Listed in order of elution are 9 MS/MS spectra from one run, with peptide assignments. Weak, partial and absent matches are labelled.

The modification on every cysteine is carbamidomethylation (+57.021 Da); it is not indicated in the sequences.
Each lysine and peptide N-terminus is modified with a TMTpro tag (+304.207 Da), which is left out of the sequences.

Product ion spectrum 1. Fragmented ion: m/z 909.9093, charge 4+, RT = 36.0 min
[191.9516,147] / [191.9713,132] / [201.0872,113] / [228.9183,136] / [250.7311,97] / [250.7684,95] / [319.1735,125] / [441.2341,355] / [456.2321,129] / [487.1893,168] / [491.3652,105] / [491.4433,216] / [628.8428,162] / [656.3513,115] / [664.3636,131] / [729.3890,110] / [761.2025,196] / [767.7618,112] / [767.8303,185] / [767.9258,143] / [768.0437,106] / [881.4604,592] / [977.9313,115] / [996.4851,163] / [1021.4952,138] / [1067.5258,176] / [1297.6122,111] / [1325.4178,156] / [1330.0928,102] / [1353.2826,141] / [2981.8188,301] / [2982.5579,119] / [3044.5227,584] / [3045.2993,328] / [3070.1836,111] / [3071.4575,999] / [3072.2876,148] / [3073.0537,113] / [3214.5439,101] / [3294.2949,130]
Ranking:
* EM[Oxidation]QDKAES[Phospho]ESDGQAEETADPQSLHSGR 50%
* EM[Oxidation]QDKAESES[Phospho]DGQAEETADPQSLHSGR 35%
Same sequence; the site is what is uncertain.
Assigned peaks (top candidate): y3 (319.1735), y4 (456.2321), y6 (656.3513), y8 (881.4604), y8^2 (441.2341), y9 (996.4851), y10 (1067.5258), y12 (1297.6122), b5^2 (628.8428), b6^2 (664.3636), b11^2 (977.9313), b13-H3PO4^2 (1021.4952)

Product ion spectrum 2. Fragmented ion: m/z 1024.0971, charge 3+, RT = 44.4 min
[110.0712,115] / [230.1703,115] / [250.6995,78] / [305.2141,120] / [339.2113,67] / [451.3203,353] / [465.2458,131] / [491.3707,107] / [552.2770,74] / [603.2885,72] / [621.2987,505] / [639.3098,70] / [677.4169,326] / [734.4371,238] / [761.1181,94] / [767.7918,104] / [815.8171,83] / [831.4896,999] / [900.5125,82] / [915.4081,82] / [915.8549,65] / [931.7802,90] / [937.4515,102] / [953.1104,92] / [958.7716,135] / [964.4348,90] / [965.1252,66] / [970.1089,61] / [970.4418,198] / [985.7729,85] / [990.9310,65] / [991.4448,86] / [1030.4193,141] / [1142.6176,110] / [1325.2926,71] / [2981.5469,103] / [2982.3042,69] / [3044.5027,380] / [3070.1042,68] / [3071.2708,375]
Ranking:
* CSS[Phospho]PVDM[Oxidation]DHSNAEGGQS[Phospho]PGPEK 98%
Modified residues: phosphorylation on S3, oxidation on M7 and phosphorylation on S17 | Mass error: -1.6 ppm | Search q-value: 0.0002 | Residues the ladder does not order: S3-D6, M7-N11, A12-E13, G14-S17, P20-E21
Assigned peaks: y1 (451.3203), y3 (677.4169), y3^2 (339.2113), y4 (734.4371), y5 (831.4896), b1 (465.2458), b2 (552.2770), b6 (1030.4193), b11^2 (815.8171), b13^2 (915.8549), y6-H3PO4 (900.5125), y9-H3PO4 (1142.6176), b3-H3PO4 (621.2987), p-H3PO4^3 (991.4448), immonium H (110.0712), cleaved tag (305.2141)

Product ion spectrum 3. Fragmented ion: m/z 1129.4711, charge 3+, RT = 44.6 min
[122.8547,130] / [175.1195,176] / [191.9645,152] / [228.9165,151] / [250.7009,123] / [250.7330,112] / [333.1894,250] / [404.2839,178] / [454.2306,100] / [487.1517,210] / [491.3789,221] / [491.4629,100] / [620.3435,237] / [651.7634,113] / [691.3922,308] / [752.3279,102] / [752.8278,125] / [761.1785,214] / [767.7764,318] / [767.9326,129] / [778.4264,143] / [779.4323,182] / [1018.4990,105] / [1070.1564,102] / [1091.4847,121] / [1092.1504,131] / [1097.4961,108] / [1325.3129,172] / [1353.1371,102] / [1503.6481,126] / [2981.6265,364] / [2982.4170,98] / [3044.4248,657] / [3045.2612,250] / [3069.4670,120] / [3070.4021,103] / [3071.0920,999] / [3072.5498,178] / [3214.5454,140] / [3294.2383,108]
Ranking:
* VESASM[Oxidation]TGDS[Phospho]VSEADGNESDSSSHSSLSAR 20%
* VESASM[Oxidation]T[Phospho]GDSVSEADGNESDSSSHSSLSAR 15%
* VESASM[Oxidation]TGDSVS[Phospho]EADGNESDSSSHSSLSAR 10%
* VESASM[Oxidation]TGDSVSEADGNES[Phospho]DSSSHSSLSAR 10%
Same sequence; the site is what is uncertain.
Assigned peaks (top candidate): y1 (175.1195), y3 (333.1894), y6 (620.3435), y10 (1018.4990), b1 (404.2839), b4 (691.3922), b5 (778.4264), y15-NH3 (1503.6481), y15-NH3^2 (752.3279), y15-NH3^2 isotope (752.8278)

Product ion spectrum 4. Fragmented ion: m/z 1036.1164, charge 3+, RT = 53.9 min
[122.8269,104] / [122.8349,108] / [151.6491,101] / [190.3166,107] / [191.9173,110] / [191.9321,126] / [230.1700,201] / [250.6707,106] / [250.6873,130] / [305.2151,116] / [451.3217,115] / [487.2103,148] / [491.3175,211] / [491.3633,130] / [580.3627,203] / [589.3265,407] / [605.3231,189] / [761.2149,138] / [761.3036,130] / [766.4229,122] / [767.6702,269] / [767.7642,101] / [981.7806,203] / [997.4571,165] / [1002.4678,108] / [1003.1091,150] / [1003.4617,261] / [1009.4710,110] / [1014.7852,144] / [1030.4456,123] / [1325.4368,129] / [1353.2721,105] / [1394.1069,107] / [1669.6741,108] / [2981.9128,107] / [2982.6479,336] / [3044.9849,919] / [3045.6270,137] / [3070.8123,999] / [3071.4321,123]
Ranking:
* SNT[Phospho]PM[Oxidation]GDKDDDDDDDADEK 75%
* S[Phospho]NTPM[Oxidation]GDKDDDDDDDADEK 15%
Same sequence; the site is what is uncertain.
Assigned peaks (top candidate): y1 (451.3217), y2 (580.3627), y4 (766.4229), y12^2 (1002.4678), b3-H3PO4 (589.3265), p-H3PO4^3 (1003.4617), p-CH4SO^3 (1014.7852), p-NH3^3 (1030.4456), cleaved tag (305.2151)

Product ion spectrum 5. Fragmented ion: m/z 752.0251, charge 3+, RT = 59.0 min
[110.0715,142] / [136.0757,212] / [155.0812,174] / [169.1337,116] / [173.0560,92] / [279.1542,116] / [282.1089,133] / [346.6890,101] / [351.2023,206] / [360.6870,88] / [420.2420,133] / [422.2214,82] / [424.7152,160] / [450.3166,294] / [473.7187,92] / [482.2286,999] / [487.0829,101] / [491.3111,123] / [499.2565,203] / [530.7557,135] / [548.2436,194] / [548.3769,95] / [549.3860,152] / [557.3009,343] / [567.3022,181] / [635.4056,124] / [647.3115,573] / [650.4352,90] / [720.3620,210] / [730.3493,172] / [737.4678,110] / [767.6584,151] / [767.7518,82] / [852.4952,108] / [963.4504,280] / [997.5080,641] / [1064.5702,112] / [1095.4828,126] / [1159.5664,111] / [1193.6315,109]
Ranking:
* DHYQDPVPGIT[Phospho]PSSSNR 98%
Modified residues: phosphorylation on T11 | Mass error: +6.5 ppm | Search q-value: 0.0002 | Residues the ladder does not order: P8-T11, P12-R17
Assigned peaks: y6 (647.3115), y10 (1095.4828), y10^2 (548.2436), b1 (420.2420), b2 (557.3009), b2^2 (279.1542), b3 (720.3620), b3^2 (360.6870), b4^2 (424.7152), b5 (963.4504), b5^2 (482.2286), b6^2 (530.7557), b7 (1159.5664), y7-H3PO4 (730.3493), y8-H3PO4^2 (422.2214), y10-H3PO4 (997.5080), y10-H3PO4^2 (499.2565), y12-H3PO4 (1193.6315), b5-NH3^2 (473.7187), PG internal (155.0812), PVPG internal (351.2023), immonium H (110.0715), immonium Y (136.0757)

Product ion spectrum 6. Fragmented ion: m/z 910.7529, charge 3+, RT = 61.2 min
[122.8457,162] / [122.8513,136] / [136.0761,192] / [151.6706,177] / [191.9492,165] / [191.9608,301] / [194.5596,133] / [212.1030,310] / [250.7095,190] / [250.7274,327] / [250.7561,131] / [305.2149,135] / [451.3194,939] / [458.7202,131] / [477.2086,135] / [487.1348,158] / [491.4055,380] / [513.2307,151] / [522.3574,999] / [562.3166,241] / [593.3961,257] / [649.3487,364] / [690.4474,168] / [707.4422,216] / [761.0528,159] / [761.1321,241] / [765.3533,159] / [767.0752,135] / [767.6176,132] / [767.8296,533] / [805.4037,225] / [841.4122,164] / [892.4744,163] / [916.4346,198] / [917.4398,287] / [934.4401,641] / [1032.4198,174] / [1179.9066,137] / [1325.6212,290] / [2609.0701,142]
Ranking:
* EGASS[Phospho]SEPNVSDYNSDNAAK 60%
* EGASSS[Phospho]EPNVSDYNSDNAAK 25%
Same sequence; the site is what is uncertain.
Assigned peaks (top candidate): y1 (451.3194), y2 (522.3574), y3 (593.3961), y4 (707.4422), b3 (562.3166), b4 (649.3487), b7 (1032.4198), y6-NH3 (892.4744), y13-NH3^2 (841.4122), b6-H3PO4 (805.4037), b7-H3PO4 (934.4401), PN internal (212.1030), PNVSD internal (513.2307), immonium Y (136.0761), cleaved tag (305.2149)

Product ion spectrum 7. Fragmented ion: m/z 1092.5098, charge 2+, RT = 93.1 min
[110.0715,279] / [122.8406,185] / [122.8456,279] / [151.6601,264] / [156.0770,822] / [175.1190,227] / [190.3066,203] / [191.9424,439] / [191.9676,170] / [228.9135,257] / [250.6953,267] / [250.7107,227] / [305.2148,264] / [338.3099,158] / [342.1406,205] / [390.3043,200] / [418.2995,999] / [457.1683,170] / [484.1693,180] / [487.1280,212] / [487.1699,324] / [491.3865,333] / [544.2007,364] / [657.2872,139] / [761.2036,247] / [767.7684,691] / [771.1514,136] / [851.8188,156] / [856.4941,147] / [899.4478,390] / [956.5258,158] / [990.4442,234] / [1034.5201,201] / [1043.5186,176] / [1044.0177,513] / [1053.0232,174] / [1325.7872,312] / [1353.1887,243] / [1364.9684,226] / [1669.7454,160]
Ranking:
* LPATS[Phospho]AESESAVISDGEH 55%
* LPAT[Phospho]SAESESAVISDGEH 30%
Same sequence; the site is what is uncertain.
Assigned peaks (top candidate): y1 (156.0770), y3 (342.1406), y4 (457.1683), y5 (544.2007), y6 (657.2872), b1 (418.2995), a1 (390.3043), p-H3PO4^2 (1043.5186), immonium H (110.0715), cleaved tag (305.2148)

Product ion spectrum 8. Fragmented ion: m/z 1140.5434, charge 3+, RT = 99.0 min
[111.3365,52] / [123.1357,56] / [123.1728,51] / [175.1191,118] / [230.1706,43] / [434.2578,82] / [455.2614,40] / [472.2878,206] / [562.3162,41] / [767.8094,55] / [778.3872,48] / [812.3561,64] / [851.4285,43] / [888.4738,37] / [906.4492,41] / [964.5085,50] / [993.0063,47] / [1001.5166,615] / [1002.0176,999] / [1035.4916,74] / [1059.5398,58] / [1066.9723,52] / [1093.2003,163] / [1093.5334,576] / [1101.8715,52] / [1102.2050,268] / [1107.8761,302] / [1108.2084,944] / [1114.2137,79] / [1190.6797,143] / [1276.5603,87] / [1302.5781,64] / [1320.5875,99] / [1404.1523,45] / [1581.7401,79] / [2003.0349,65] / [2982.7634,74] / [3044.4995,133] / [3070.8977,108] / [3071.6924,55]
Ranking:
* EQSEQETS[Phospho]DPERGQEDLILSYEPVTR 65%
* EQSEQET[Phospho]SDPERGQEDLILSYEPVTR 25%
Same sequence; the site is what is uncertain.
Assigned peaks (top candidate): y1 (175.1191), y4 (472.2878), y7 (851.4285), y8 (964.5085), y10 (1190.6797), y15^2 (888.4738), y17^2 (1001.5166), b1 (434.2578), b2 (562.3162), b4 (778.3872), b5 (906.4492), b6 (1035.4916), y4-NH3 (455.2614), y17-NH3^2 (993.0063), y19-H3PO4^2 (1093.5334), b9-H3PO4 (1320.5875), p-H3PO4^3 (1107.8761), y17^2 isotope (1002.0176), p-H3PO4^3 isotope (1108.2084)

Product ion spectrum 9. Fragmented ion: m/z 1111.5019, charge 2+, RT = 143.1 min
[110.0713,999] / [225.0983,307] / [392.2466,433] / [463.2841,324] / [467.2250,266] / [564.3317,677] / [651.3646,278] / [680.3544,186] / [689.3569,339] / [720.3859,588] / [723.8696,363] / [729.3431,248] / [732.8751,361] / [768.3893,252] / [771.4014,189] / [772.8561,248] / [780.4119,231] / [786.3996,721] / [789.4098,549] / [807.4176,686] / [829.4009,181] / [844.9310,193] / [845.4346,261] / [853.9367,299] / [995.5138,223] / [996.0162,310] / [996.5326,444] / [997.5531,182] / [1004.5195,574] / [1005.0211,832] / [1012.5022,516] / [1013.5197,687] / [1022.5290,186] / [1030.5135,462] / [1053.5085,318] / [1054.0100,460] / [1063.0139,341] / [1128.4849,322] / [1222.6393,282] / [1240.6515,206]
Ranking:
* SATSS[Phospho]SPGS[Phospho]PLHSLETSL 35%
* SATSSS[Phospho]PGS[Phospho]PIHSLETSL 30%
* SATSS[Phospho]SPGS[Phospho]PIHSLETSL 20%
Assigned peaks (top candidate): y7 (786.3996), y9 (996.5326), b1 (392.2466), b2 (463.2841), b3 (564.3317), b4 (651.3646), y7-H2O (768.3893), b5-H3PO4 (720.3859), b6-H3PO4 (807.4176), b9-H3PO4 (1128.4849), HSLE internal (467.2250), immonium H (110.0713)

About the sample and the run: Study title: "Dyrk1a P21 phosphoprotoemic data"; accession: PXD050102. The sample is from Mus musculus. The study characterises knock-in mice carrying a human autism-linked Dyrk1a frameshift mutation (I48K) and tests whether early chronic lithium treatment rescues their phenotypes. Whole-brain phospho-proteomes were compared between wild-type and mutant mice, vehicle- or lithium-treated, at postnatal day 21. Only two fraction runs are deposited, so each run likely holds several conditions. Conditions of this sample: material: whole brain; time: postnatal day 21; extract: phosphopeptide immunoaffinity enrichment. Digestion was done with trypsin. Mass spectrometer: Orbitrap Fusion. Fragmentation method: HCD.